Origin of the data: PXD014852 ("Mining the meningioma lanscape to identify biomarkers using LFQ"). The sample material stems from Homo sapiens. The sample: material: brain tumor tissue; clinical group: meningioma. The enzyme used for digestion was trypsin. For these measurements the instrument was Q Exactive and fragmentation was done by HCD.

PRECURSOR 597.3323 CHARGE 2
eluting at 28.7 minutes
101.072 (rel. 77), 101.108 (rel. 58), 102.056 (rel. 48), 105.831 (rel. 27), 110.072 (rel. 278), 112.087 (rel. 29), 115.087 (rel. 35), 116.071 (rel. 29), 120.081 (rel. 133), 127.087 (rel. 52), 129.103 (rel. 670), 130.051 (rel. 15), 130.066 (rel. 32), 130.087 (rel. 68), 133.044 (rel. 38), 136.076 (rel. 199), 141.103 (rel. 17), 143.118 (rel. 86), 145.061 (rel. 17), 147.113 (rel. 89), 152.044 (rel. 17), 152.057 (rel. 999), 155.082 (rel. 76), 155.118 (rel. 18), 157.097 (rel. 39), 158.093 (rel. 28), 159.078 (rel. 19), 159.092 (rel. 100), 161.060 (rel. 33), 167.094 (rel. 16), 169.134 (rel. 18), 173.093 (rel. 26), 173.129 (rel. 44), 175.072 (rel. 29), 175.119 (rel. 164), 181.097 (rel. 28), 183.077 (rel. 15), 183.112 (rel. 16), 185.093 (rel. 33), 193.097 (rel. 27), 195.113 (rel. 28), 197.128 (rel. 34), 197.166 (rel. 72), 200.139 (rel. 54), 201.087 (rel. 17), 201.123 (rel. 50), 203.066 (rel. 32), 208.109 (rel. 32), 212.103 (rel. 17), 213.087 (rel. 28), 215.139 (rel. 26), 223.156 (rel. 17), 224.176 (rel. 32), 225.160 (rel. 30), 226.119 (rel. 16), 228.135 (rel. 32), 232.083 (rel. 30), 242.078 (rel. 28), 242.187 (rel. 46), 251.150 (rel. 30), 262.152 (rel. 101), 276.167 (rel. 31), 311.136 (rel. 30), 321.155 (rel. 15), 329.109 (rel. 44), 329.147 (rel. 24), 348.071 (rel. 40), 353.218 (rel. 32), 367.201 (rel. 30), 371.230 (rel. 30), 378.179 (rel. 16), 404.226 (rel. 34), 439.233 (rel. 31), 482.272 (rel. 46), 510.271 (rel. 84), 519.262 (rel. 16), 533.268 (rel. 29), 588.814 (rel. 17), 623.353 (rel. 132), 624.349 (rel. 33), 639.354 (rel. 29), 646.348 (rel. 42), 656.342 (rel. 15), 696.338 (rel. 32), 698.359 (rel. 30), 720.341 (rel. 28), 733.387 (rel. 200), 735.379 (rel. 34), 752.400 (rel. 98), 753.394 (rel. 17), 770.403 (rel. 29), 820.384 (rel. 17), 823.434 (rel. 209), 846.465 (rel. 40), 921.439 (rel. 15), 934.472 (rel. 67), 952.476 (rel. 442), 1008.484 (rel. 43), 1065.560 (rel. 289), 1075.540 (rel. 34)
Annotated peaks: {"a1+": 101.108, "immonium E": 102.056, "immonium R-NH3": 112.087, "immonium Y": 136.076, "y1-NH3+": 158.093, "y1+": 175.119, "b2-H2O+": 224.176, "b2-NH3+": 225.160, "b2+": 242.187, "y2-NH3+": 321.155, "b3-H2O+": 353.218, "b3+": 371.230, "y3+": 439.233, "y4+": 510.271, "prec-NH3++": 588.814, "y5+": 623.353, "y6+": 752.400, "y7+": 823.434, "y8-H2O+": 934.472, "y8+": 952.476, "y9+": 1065.560}
Top hit: KLEAEIATYR
Estimated confidence: confident, 99%
PTMs: none
Chemical formula: C53H88N14O17
Calculated mass: 1192.6452 Da
Matched intensity: 30%
Backbone bonds with an ion: 8 of 9
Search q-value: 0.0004
Source protein: Keratin, type I cytoskeletal 18 (KRT18, P05783)
Residues: 372-381
Organism: Homo sapiens
Residues whose order the peaks leave open: T8-Y9